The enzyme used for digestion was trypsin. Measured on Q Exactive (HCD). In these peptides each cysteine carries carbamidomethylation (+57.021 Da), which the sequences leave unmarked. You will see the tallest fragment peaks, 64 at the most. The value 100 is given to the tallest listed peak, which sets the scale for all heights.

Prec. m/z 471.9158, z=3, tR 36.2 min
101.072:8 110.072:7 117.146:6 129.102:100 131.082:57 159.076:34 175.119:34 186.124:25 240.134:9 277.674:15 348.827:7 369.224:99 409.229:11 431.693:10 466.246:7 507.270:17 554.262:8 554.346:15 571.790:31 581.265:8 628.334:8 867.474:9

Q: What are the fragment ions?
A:
175.119 y1
369.224 y3
554.346 y5
277.674 y5^2
507.270 y9^2
628.334 y11^2
159.076 b2
571.790 b11^2
131.082 a2
466.246 precursor-NH3^3
186.124 int. GK

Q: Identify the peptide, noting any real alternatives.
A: SAIEKESDGKPPR - 0.99

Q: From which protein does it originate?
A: Enoyl-CoA hydratase domain-containing protein 3, mitochondrial (TRIADDRAFT_27938, B3S2A5, Trichoplax adhaerens), residues 42 to 54.

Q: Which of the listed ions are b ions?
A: b2 and b11.

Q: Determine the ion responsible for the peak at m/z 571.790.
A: The peak at m/z 571.790 belongs to b11^2, i.e. the first 11 residues (SAIEKESDGKP), charge 2+.